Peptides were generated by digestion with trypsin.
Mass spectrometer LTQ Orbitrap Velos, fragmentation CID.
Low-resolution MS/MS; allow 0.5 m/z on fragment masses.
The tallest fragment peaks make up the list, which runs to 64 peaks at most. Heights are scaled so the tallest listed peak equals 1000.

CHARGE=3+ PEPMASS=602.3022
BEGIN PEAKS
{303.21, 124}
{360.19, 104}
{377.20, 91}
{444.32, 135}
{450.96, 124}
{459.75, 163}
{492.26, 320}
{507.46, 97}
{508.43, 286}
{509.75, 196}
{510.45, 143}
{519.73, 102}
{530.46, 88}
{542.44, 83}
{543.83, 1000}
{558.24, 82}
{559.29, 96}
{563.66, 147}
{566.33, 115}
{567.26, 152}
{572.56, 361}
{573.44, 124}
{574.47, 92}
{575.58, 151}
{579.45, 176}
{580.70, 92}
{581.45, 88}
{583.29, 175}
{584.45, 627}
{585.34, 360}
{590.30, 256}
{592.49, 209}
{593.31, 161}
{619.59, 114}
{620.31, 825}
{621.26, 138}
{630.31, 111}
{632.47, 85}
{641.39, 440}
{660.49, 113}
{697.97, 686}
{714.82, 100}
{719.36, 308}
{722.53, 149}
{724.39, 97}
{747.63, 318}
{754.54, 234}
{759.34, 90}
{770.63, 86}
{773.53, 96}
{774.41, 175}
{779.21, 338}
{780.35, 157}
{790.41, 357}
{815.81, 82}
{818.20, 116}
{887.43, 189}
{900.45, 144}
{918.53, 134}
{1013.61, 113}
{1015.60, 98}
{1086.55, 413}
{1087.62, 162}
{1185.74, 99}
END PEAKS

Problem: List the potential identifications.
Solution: VALLDM(ox)DLQAVQDMAR - 99%

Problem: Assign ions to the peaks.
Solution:
360.19  y3-NH3 or y6^2
377.20  y3
444.32  b8^2
459.75  y8^2
492.26  y4
508.43  b9^2
543.83  b10^2
584.45  b11-H2O^2
620.31  y5
621.26  y5 13C
641.39  b6-H2O
714.82  b13^2
719.36  y6
774.41  b7
790.41  y7
818.20  y14^2
887.43  b8
918.53  y8
1015.60  b9
1086.55  b10
1087.62  b10 13C
1185.74  b11

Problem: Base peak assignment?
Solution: That's b10^2 at m/z 543.83, in other words the first 10 residues (VALLDMDLQA), charge 2+.

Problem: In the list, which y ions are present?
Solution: y3, y4, y5, y6, y7, y8 and y14.

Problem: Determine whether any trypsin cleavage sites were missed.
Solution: It has none.